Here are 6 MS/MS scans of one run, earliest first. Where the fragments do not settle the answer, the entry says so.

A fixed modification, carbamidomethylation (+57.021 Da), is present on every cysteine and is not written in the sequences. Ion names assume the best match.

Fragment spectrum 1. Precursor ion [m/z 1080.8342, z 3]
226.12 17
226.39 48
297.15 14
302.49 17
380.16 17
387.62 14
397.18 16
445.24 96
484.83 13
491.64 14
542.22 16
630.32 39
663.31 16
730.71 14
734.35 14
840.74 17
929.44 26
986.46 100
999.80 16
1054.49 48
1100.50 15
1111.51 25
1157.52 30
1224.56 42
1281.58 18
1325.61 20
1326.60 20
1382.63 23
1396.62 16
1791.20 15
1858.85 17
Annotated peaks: nothing assigned
Interpretation: none found

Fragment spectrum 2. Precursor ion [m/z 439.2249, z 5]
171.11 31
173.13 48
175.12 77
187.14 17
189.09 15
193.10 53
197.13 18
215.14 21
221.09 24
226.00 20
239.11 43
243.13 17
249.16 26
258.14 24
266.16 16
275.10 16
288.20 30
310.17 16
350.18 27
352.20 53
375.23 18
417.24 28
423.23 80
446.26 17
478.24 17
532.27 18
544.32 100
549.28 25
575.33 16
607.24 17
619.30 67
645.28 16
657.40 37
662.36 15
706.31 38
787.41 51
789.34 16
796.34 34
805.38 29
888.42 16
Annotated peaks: 310.17 = y2; 575.33 = y4; 787.41 = y6; 197.13 = b2; 706.31 = b7; 805.38 = b8; 888.42 = b9-H2O
Interpretation: VPGHEEGVTISGLEPDHKYK
P(correct): 90%
Mass error: -1.3 ppm; Intensity explained: 15%; Protein match: Tenascin-X (TNXB, P22105); Residues the ladder does not order: V1-P2, G3-G7, T9-E14, P15-D16, H17-K18, Y19-K20

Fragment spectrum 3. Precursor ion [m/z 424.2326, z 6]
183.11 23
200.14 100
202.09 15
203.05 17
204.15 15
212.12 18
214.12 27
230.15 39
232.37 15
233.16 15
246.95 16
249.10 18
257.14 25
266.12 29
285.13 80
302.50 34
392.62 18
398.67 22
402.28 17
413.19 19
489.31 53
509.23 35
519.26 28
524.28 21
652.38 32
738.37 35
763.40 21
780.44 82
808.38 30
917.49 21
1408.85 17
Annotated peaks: 402.28 = y3; 489.31 = y4; 652.38 = y5; 780.44 = y6; 917.49 = y7; 230.15 = b2; 738.37 = b6; 519.26 = b9++; 763.40 = y6-NH3; 413.19 = FHQ internal; 509.23 = LEEH internal
Interpretation: TKLEEHLEGIVNIFHQYSVRK
P(correct): 90%
Mass error: -1.1 ppm; Intensity explained: 41%; Protein match: Protein S100-A12 (S100A12, P80511); Residues the ladder does not order: T1-K2, L3-H6, L7-G9, I10-F14, V19-K21

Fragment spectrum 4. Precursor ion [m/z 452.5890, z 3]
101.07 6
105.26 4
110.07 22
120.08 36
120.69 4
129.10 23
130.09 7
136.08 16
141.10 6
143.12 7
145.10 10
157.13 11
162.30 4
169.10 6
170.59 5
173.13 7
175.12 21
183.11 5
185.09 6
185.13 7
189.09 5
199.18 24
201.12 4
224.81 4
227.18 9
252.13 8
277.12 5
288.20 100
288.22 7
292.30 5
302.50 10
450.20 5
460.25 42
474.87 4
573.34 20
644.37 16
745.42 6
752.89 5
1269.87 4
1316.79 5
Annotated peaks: 175.12 = y1; 288.20 = y2; 460.25 = y4; 573.34 = y5; 644.37 = y6; 745.42 = y7; 227.18 = b2; 199.18 = a2; 141.10 = PA-CO internal; 157.13 = AL-CO internal; 169.10 = PA internal; 185.09 = SP internal; 185.13 = AL internal
Interpretation: LLESPATALGDIR
P(correct): 99%
Mass error: -0.3 ppm; Intensity explained: 54%; Protein match: Cartilage intermediate layer protein 2 (CILP2, Q8IUL8); Residues the ladder does not order: E3-A6, G10-D11

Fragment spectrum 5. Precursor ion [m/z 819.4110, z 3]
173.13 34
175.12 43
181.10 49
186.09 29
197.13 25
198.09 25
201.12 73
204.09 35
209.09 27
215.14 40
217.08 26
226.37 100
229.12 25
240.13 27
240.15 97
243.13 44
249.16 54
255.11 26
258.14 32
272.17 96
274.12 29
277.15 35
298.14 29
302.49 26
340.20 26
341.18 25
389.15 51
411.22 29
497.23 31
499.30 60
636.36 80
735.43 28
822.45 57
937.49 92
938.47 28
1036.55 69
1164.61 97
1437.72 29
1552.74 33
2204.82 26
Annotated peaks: 175.12 = y1; 272.17 = y2; 499.30 = y4; 636.36 = y5; 735.43 = y6; 822.45 = y7; 937.49 = y8; 1036.55 = y9; 1164.61 = y10; 1437.72 = y12; 1552.74 = y13; 186.09 = b3; 255.11 = b4-H2O; 497.23 = b6-H2O; 173.13 = SL-CO internal; 201.12 = SL internal; 215.14 = LE-CO internal; 229.12 = LD internal; 240.13 = GSL-H2O internal; 243.13 = LE internal; 249.16 = LY-CO internal; 258.14 = GSL internal; 274.12 = CI internal; 277.15 = LY internal; 389.15 = LDC internal
Interpretation: GAGSLELYLDCIQVDSVHNLPR
P(correct): 99%
Mass error: -2.2 ppm; Intensity explained: 68%; Protein match: Thrombospondin-4 (THBS4, P35443); Residues the ladder does not order: G1-G3, S4-L9, C11-I12, N19-L20

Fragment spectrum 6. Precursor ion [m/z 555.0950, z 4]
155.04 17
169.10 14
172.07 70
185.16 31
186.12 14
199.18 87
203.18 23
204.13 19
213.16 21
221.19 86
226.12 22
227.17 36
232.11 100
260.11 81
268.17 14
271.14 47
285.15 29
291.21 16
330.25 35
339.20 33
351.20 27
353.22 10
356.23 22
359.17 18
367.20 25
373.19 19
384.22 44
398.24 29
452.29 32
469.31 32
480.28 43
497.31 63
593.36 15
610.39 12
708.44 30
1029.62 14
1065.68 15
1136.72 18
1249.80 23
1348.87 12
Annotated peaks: nothing assigned
Interpretation: no confident match

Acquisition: Organism(s): Homo sapiens. Sample conditions: material: Achilles tendon biopsy; clinical group: acute Achilles tendon rupture; method: C18 nanoLC, Q Exactive HF, data-dependent HCD. Protease: trypsin. The spectra were recorded with HCD fragmentation.